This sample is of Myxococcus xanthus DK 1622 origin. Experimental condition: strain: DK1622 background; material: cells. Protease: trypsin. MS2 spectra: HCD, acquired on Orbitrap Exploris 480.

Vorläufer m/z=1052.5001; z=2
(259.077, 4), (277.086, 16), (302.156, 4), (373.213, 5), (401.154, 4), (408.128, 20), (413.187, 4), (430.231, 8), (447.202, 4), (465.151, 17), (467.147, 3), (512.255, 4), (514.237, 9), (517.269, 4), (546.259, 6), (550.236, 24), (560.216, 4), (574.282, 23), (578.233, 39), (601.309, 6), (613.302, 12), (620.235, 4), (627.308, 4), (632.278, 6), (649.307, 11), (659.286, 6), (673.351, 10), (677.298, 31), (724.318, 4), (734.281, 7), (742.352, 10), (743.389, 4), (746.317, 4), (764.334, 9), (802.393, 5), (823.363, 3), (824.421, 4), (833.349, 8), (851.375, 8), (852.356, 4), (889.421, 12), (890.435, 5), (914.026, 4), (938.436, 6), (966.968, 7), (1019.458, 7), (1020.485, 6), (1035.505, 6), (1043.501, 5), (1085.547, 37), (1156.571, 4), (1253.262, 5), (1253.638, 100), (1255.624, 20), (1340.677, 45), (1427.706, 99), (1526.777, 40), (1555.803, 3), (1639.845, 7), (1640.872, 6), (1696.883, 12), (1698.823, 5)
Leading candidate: M(ox)EMGLVSSPAPVSEVGSGPEK (confidence 0.99)
Modified residues: oxidation on M1
Precursor error: -0.4 ppm
Intensity explained: 81%
Bonds covered: 16 of 20
Source protein: PspA/IM30 family protein (MXAN_5703, Q1D0I2)
Location: 216-236
Taxon: Myxococcus xanthus
Observed mass: 2102.986 Da
Order not shown by the fragments: M1-E2, P11-V12, P19-K21
Explained peaks:
259.077 → b(2)-H2O
277.086 → b(2)
302.156 → internal MGL
373.213 → y(3)
408.128 → b(3)
430.231 → y(4)
465.151 → b(4)
514.237 → b(5)-CH4SO
517.269 → y(5)
550.236 → a(5)
560.216 → b(5)-H2O
574.282 → y(6)
578.233 → b(5)
613.302 → b(6)-CH4SO
649.307 → a(6)
659.286 → b(6)-H2O
673.351 → y(7)
677.298 → b(6)
746.317 → b(7)-H2O
764.334 → b(7)
802.393 → y(8)
833.349 → b(8)-H2O
851.375 → b(8)
889.421 → y(9)
1019.458 → b(10)
1043.501 → precursor-H2O^2
1085.547 → y(11)
1156.571 → y(12)
1253.638 → y(13)
1340.677 → y(14)
1427.706 → y(15)
1526.777 → y(16)
1639.845 → y(17)
1696.883 → y(18)